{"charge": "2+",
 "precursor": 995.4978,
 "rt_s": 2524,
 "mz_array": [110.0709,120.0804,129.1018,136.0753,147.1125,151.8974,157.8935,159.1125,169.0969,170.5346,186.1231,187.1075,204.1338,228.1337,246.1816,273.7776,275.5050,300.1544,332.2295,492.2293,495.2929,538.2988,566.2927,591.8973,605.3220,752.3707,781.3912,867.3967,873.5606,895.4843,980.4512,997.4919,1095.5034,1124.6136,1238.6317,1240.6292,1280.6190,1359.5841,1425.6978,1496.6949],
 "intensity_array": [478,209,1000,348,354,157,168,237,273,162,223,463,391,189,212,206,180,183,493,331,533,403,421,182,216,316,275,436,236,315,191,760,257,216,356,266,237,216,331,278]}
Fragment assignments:
- y1 +K, 147.1125
- y2 +G, 204.1338
- y3 +K, 332.2295
- y4 +Y, 495.2929
- y8, 895.4843
- y11 +DLD, 1238.6317
- y13^2 +HW, 781.3912
- b2 +SV, 187.1075
- b5 +IEH, 566.2927
- b6 +W, 752.3707
- b7 +D, 867.3967
- b9 +LD, 1095.5034
- y1-H2O, 129.1018
- y2-H2O, 186.1231
- b2-H2O, 169.0969
- a2, 159.1125
- a5, 538.2988
- internal-LDA, 300.1544
- imm H, 110.0709
- imm Y, 136.0753
Shortlist:
1. SVIEHWDLDALTDYKGK, secure
Modified residues: none; Theoretical neutral mass: 1988.9844 Da; Explained intensity: 61%; Bond coverage: 10 of 16; Observed mass: 1988.981 Da; Order not shown by the fragments: S1-V2, I3-E4, L8-D9, A10-D13

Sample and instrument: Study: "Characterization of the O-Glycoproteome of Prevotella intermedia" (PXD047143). Sample origin: Prevotella intermedia ATCC 25611 = DSM 20706. Digestion of the proteins employed trypsin. Instrument of acquisition: Orbitrap Fusion Lumos.